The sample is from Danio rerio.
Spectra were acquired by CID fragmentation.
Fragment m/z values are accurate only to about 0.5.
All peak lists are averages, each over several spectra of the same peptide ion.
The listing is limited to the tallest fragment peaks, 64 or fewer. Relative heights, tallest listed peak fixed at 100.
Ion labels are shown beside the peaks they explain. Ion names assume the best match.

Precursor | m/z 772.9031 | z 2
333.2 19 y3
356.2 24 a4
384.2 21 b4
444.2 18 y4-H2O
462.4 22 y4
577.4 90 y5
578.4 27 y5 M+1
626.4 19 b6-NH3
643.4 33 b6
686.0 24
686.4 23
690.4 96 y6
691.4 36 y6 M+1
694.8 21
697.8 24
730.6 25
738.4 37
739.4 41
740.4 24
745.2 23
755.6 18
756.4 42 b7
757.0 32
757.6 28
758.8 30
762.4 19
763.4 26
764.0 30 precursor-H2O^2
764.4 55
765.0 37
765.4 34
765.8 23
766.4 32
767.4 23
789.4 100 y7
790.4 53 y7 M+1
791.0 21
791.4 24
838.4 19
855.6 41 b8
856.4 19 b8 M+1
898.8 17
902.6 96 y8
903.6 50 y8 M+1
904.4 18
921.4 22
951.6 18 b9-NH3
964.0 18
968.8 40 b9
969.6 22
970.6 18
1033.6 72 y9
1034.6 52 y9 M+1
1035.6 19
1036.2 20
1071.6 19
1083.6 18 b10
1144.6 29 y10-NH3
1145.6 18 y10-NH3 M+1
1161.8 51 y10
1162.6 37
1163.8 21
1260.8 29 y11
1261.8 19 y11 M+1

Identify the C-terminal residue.
That is lysine (K).

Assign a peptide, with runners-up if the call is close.
VGQVQMIVLDEADK (firm)